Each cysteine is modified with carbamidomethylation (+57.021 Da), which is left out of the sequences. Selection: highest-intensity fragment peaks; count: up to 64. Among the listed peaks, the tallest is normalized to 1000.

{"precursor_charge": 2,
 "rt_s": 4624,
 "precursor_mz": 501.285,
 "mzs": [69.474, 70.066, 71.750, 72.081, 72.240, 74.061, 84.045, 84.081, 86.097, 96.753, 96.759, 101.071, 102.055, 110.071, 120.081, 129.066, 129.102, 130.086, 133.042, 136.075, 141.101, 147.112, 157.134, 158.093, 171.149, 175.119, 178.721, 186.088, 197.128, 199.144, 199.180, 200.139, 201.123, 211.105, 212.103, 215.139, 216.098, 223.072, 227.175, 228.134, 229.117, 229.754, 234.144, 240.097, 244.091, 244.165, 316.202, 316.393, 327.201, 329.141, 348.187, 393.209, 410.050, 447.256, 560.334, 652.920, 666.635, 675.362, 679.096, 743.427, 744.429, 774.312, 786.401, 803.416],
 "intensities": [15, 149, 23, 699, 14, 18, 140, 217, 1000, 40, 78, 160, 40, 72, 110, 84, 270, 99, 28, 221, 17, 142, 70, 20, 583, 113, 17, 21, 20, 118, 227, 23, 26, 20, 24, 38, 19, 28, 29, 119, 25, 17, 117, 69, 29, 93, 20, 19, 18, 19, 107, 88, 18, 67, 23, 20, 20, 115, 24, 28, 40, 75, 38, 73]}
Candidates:
#1 VVQDLVNSK, secure
Modified residues: none
Chemical formula: C43H76N12O15
Share of listed intensity explained: 68%
Backbone bonds with an ion: 7 of 8
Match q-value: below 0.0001
From protein: Kinesin motor domain-containing protein (TRIADDRAFT_62201, B3SD45)
Measured neutral mass: 1000.555 Da
Order taken from the database: none
Peak annotations:
147.112 → y(1)
234.144 → y(2)
348.187 → y(3)
447.256 → y(4)
560.334 → y(5)
675.362 → y(6)
803.416 → y(7)
199.144 → b(2)
327.201 → b(3)
129.102 → y(1)-H2O
130.086 → y(1)-NH3
786.401 → y(7)-NH3
393.209 → y(7)-H2O++
171.149 → a(2)
200.139 → int(VQ-CO)
201.123 → int(DL-CO)
216.098 → int(QD-CO)
228.134 → int(VQ)
229.117 → int(DL)
244.091 → int(QD)
72.081 → imm(V)
84.045 → imm(Q-NH3)
84.081 → imm(K-NH3)
86.097 → imm(L/I)
101.071 → imm(Q)

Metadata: The sample was taken from Trichoplax sp. H2. Experimental condition: material: whole animals. Digestion of the proteins employed trypsin. The fragmentation method was HCD, and the measurements were made on Q Exactive.